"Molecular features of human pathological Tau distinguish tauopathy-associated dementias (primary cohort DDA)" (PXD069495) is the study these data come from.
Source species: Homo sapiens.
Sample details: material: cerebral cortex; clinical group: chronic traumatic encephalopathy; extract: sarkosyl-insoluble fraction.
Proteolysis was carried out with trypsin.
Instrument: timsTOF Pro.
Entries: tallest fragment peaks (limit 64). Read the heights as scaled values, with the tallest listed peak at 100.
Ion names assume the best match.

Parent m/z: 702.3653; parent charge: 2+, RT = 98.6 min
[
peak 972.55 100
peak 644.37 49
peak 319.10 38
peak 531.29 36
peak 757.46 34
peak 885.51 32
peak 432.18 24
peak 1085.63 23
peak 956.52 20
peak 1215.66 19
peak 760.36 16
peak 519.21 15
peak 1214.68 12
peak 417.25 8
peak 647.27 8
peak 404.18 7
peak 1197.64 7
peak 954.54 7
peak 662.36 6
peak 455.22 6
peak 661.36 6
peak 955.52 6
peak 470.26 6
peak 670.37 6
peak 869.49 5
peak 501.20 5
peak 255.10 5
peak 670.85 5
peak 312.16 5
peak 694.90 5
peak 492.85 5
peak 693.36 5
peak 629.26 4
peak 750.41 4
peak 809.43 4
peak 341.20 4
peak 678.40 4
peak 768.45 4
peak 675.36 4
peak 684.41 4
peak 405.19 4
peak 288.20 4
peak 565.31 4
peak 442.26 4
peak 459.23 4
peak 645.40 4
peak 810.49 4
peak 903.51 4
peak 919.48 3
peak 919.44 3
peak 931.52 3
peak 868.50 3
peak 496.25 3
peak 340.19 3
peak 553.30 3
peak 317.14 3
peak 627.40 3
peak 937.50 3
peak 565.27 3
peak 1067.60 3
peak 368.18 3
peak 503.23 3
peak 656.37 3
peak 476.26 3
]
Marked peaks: y2 = 288.20; y3 = 417.25; y4 = 531.29; y5 = 644.37; y6 = 757.46; y7 = 885.51; y8 = 972.55; y9 = 1085.63; y10 = 1214.68; b2 = 319.10; b3 = 432.18; b4 = 519.21; b5 = 647.27; b6 = 760.36; y7-NH3 = 868.50; y8-H2O = 954.54; y8-NH3 = 955.52; y10-NH3 = 1197.64; b2-CH4SO = 255.10; b4-H2O = 501.20; b5-H2O = 629.26; a3 = 404.18; precursor-H2O++ = 693.36
Top hit: (ac)-M(ox)ELSQLLNEIR, probability 99%
Modified residues: acetylation on the N-terminus and oxidation on M1 | Calculated monoisotopic mass: 1402.7126 Da | Share of listed intensity explained: 70% | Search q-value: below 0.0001 | Species: Homo sapiens | Residues the ladder does not order: I10-R11